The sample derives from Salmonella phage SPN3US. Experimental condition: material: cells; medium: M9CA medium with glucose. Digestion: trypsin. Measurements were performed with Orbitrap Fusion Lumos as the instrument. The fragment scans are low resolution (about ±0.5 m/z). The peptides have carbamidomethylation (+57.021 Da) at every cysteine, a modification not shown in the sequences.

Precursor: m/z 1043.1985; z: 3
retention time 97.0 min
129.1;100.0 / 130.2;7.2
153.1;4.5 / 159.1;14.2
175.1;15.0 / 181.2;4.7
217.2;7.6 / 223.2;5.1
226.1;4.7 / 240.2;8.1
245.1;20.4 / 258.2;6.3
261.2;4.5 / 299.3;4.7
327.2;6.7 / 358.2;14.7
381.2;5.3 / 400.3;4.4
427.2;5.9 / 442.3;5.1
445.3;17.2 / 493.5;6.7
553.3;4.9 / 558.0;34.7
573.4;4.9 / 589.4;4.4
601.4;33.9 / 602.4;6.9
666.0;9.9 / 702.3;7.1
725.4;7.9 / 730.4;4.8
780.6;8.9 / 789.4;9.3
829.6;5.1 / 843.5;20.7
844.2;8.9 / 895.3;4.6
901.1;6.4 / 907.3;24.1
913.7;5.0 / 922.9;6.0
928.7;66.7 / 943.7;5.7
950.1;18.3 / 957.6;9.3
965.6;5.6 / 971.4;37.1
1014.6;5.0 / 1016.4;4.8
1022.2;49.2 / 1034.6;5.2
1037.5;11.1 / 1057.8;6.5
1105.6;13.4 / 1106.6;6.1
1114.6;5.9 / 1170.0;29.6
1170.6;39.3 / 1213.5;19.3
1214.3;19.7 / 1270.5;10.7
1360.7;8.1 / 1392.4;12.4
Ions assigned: y1 +R at 175.1; y5 at 601.4; y7 +LD at 829.6; y8++ +R at 493.5; y9 +E at 1114.6; y9++ at 558.0; y11++ +TD at 666.0; y12++ +E at 730.4; y14++ +LL at 843.5; y15++ +D at 901.1; y16++ +L at 957.6; y17++ +E at 1022.2; y18++ +A at 1057.8; y20++ +PQ at 1170.0; y20+++ at 780.6; y21++ +S at 1213.5; y22++ +L at 1270.5; y24++ +PM[+15.9949] at 1392.4; y24+++ at 928.7; y25+++ +K at 971.4; b2 +SE at 217.2; b4 +KP at 442.3; b5 +M[+15.9949] at 589.4; b6 +L at 702.3; b7 +S at 789.4; b9 +PQ at 1014.6; b17++ at 950.1; y3-NH3 at 400.3; b3-H2O at 327.2; precursor-H2O+++ at 1037.5; y5 13C at 602.4
Putative peptide: SEKPM[+15.9949]LSPQAELDLLETDERLDALLER (confident)
Formula: C133H223N35O49S | Monoisotopic mass: 3126.5755 Da | Intensity explained: 54% | Cleavages seen: 19 of 26 | Precursor neutral mass: 3126.574 Da | Order not shown by the fragments: S1-E2, P8-Q9, L21-D22, A23-E26